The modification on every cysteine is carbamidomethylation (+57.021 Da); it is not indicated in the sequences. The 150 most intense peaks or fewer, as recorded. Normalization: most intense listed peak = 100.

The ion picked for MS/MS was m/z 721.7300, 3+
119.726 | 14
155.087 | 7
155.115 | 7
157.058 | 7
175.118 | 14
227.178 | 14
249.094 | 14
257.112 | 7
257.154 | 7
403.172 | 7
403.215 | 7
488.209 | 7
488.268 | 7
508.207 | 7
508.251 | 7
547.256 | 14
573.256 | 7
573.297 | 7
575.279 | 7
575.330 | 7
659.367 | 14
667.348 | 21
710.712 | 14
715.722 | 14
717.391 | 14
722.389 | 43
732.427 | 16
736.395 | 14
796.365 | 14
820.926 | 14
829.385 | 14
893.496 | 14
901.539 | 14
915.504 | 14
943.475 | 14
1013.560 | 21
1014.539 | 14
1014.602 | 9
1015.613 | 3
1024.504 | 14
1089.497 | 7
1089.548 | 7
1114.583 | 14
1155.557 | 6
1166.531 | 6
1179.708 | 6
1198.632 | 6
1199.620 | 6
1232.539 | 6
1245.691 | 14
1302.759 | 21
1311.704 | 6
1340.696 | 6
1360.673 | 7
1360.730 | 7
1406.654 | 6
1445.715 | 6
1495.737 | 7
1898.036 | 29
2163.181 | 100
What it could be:
1. HQIEGDREIALAVAQLLMR [high, 90%]
Elemental formula: C93H159N29O28S
Theoretical neutral mass: 2162.1630 Da
Precursor mass error: +2.4 ppm
Share of listed intensity explained: 22%
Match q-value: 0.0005
Precursor neutral mass: 2162.168 Da
Stretches of unproven order: I3-E4, G5-A10, V13-M18
Peak labels: y1 175.118 | b2-17 249.094 | b4 508.251 | b5-18 547.256 | b10^2 575.279 | b12^2 667.348 | precursor-18^3 715.722 | y8 901.539 | y18^2 1013.560 | y9 1014.602 | y9+i 1015.613 | y17 1898.036

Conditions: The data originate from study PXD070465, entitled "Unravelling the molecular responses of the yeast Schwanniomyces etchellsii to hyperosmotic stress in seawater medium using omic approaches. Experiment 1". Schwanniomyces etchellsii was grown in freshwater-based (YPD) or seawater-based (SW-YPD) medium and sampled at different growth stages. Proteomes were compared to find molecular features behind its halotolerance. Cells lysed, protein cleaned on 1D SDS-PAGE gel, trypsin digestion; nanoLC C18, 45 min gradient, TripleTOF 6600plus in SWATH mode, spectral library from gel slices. Recorded for this sample: organism: Schwanniomyces etchellsii; strain: CECT 11406; material: yeast cells. Digestion: trypsin. Instrument for these spectra: TripleTOF 6600+.